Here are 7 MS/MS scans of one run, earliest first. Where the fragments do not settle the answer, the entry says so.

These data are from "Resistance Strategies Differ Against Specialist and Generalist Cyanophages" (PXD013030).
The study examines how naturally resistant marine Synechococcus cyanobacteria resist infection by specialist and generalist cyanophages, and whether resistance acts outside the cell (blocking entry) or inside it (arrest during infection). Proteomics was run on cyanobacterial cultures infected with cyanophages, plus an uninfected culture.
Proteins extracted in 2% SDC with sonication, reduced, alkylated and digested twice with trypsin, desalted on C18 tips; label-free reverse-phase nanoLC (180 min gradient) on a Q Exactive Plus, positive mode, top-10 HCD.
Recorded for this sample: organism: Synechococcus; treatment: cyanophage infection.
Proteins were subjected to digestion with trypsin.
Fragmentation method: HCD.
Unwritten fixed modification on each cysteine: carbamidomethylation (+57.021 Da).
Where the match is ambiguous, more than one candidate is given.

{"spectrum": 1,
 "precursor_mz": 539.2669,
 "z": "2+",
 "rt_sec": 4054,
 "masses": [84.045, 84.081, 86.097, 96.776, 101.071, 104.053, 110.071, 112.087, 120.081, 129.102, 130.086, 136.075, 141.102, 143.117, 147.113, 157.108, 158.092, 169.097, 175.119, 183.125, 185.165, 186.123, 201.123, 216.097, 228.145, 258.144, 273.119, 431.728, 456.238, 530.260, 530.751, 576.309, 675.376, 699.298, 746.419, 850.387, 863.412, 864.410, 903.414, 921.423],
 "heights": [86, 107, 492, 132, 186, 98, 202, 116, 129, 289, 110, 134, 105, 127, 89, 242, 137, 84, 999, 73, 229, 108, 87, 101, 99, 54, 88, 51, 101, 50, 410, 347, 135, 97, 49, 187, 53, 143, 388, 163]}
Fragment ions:
175.119: y1
850.387: y7
921.423: y8
228.145: b2
456.238: b4
903.414: b8
157.108: y1-H2O
158.092: y1-NH3
273.119: y2-NH3
530.260: prec-H2O^2
530.751: prec-NH3^2
141.102: internal AP-CO
169.097: internal AP
104.053: imm(M)
112.087: imm(R-NH3)
120.081: imm(F)
Matches:
  RAPMFNADR, 0.99
Modifications: none
Share of listed intensity explained: 49%

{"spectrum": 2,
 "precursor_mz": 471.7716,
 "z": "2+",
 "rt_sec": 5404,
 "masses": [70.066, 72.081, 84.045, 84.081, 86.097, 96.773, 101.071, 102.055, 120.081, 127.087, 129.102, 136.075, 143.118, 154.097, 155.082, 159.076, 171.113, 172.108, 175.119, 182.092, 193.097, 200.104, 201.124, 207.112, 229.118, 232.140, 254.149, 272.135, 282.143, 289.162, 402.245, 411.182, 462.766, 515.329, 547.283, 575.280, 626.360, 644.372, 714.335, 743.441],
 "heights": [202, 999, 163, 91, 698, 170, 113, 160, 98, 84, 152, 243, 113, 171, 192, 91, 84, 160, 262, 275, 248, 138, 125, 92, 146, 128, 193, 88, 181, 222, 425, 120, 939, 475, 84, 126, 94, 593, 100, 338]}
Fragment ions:
175.119: y1
289.162: y2
402.245: y3
515.329: y4
644.372: y5
743.441: y6
200.104: b2
272.135: y2-NH3
626.360: y5-H2O
182.092: b2-H2O
282.143: b3-NH3
411.182: b4-NH3
101.071: a1
172.108: a2
462.766: prec-H2O^2
143.118: internal AV-CO
171.113: internal AV
201.124: internal VE-CO
229.118: internal VE
72.081: imm(V)
84.045: imm(E-H2O)
86.097: imm(L/I)
102.055: imm(E)
Matches:
  QAVELINR, 0.99
Modifications: none
Share of listed intensity explained: 74%

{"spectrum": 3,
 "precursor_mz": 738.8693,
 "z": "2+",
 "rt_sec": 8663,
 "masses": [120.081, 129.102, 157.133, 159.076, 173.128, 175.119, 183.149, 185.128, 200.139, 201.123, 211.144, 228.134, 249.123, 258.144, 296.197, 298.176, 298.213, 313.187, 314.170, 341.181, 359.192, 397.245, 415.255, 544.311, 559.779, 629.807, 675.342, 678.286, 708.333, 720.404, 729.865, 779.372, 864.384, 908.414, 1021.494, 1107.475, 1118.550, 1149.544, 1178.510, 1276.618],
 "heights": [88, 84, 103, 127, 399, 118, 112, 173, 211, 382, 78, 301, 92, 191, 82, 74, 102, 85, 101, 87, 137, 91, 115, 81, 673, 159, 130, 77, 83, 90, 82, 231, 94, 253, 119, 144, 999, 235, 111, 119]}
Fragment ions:
175.119: y1
708.333: y6
779.372: y7
908.414: y8
1021.494: y9
1118.550: y10
559.779: y10^2
1276.618: y12
201.123: b2
258.144: b3
359.192: b4
629.807: y12-H2O^2
341.181: b4-H2O
173.128: a2
729.865: prec-H2O^2
159.076: internal GT
183.149: internal PL-CO
211.144: internal PL
314.170: internal LEA
Matches:
  SLGTPLEAM(+31.99)AEAVR, 0.85
Modifications: dioxidation on M9
Share of listed intensity explained: 63%

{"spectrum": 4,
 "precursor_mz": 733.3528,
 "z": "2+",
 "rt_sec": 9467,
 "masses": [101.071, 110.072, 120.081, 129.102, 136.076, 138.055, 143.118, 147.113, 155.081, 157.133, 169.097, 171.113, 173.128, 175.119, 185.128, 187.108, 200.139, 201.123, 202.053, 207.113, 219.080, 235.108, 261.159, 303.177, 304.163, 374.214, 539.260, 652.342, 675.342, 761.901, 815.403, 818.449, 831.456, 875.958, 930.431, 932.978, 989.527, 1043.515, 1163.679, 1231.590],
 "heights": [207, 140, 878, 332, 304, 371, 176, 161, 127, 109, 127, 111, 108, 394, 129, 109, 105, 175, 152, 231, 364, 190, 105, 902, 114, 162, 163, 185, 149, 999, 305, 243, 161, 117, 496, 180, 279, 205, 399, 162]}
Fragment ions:
175.119: y1
539.260: y4
652.342: y5
815.403: y6
930.431: y7
1043.515: y8
1231.590: y10
235.108: b2
207.113: a2
120.081: imm(F)
136.076: imm(Y)
Matches:
  FSSTLDYINSYR, 0.99
Modifications: none
Share of listed intensity explained: 34%

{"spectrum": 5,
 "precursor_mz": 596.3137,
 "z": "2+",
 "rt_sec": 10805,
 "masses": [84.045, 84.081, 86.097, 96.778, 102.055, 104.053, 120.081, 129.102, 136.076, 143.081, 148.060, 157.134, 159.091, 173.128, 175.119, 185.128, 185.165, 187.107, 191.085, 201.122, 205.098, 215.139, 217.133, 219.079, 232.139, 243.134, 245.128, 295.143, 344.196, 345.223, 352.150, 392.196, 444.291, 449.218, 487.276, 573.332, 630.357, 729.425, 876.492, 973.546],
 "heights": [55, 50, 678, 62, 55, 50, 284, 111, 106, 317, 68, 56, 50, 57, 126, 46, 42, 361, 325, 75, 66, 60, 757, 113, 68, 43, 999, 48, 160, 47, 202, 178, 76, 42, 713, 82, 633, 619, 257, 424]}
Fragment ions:
175.119: y1
232.139: y2
345.223: y3
444.291: y4
573.332: y5
630.357: y6
729.425: y7
876.492: y8
973.546: y9
487.276: y9^2
219.079: b2
191.085: a2
217.133: internal PF-CO
245.128: internal PF
344.196: internal PFV
84.045: imm(E-H2O)
86.097: imm(L/I)
102.055: imm(E)
104.053: imm(M)
120.081: imm(F)
Matches:
  SMPFVGEVLGR, 0.99
Modifications: none
Share of listed intensity explained: 76%

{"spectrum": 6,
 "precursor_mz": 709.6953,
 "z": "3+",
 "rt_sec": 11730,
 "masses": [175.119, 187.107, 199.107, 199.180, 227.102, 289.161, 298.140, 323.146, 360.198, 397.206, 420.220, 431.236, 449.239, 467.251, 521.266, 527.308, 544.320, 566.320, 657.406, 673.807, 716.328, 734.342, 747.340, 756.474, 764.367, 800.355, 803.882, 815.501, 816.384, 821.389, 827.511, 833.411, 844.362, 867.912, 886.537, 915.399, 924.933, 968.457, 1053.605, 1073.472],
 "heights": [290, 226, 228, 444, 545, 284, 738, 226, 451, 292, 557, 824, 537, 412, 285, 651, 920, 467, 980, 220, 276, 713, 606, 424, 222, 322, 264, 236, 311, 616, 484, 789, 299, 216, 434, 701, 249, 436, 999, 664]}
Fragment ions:
175.119: y1
289.161: y3
360.198: y4
431.236: y5
544.320: y6
657.406: y7
756.474: y8
827.511: y9
1053.605: y11
527.308: y11^2
800.355: b7
1073.472: b10
298.140: internal APE
397.206: internal PEAV
Matches:
  SAPKDWDMAAPEAVLLAAGGR isolated at M+1, 0.99
Modifications: none
Share of listed intensity explained: 44%

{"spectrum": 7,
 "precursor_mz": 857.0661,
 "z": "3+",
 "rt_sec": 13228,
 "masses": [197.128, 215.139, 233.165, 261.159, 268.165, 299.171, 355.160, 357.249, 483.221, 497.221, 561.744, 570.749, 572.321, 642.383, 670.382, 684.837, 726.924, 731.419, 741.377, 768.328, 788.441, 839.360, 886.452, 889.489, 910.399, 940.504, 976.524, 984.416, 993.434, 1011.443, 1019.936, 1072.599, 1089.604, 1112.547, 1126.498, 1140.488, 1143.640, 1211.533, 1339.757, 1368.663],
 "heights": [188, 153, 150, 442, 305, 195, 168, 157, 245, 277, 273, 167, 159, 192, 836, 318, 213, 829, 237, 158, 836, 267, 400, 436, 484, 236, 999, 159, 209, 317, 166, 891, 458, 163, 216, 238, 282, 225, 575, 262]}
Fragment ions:
768.328: b8
839.360: b9
910.399: b10
1011.443: b11
1140.488: b12
570.749: b12^2
1211.533: b13
984.416: b19^2
1019.936: b20^2
215.139: y2-H2O
993.434: b11-H2O
497.221: b11-H2O^2
561.744: b12-H2O^2
299.171: internal AIN
Matches:
  SNHGLSGDAATEAN(+0.98)SYIDYAINALT, 0.55
  SNHGLSGDAATEANSYIDYAINALT isolated at M+1, 0.25
The 1 Da shift has two readings: isotope or deamidation.